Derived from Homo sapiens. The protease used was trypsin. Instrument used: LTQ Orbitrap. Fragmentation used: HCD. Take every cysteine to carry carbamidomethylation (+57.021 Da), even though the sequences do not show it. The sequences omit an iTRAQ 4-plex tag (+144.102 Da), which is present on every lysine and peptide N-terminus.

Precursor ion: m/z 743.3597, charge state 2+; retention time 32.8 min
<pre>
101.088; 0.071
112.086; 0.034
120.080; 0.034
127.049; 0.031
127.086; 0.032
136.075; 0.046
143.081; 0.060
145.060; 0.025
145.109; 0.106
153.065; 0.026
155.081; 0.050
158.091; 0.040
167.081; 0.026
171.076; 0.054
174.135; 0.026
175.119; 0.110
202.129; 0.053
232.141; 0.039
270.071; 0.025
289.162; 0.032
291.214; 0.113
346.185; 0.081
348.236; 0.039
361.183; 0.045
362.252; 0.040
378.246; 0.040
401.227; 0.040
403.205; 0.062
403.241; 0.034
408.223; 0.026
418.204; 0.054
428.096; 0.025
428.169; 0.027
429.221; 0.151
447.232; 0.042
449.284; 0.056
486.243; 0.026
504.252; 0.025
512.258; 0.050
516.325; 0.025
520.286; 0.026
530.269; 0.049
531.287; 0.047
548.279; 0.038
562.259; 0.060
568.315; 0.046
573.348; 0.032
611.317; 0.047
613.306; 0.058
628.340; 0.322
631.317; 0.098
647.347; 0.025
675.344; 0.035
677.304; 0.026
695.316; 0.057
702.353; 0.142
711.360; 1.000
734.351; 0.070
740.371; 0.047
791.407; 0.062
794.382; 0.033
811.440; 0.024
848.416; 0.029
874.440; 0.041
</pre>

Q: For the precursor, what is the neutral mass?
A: The neutral mass is 1484.705 Da, from (m/z − 1.00728) × 2.

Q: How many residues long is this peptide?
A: Residues: 13.

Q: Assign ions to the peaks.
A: 175.119 (y_1 +R) | 361.183 (y_3 +AD) | 531.287 (y_5 +GI) | 628.340 (y_6 +P) | 791.407 (y_7 +Y) | 232.141 (b_1 +S) | 289.162 (b_2 +G) | 346.185 (b_3 +G) | 447.232 (b_4 +T) | 548.279 (b_5 +T) | 695.316 (b_6 +M(ox)) | 158.091 (y_1-NH3) | 611.317 (y_6-NH3) | 874.440 (y_8-CH4SO) | 562.259 (y_10-NH3++) | 429.221 (b_4-H2O) | 530.269 (b_5-H2O) | 631.317 (b_6-CH4SO) | 677.304 (b_6-H2O) | 794.382 (b_7-CH4SO) | 520.286 (a_5) | 711.360 (parent-CH4SO++) | 734.351 (parent-H2O++) | 112.086 (imm R-NH3) | 136.075 (imm Y) | 145.109 (intact tag)

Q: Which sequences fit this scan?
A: SGGTTM(ox)YPGIADR [99%]

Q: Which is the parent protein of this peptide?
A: Actin, cytoplasmic 2 (ACTG1, P63261), residues 300 to 312; number of other genes with the same peptide: 5.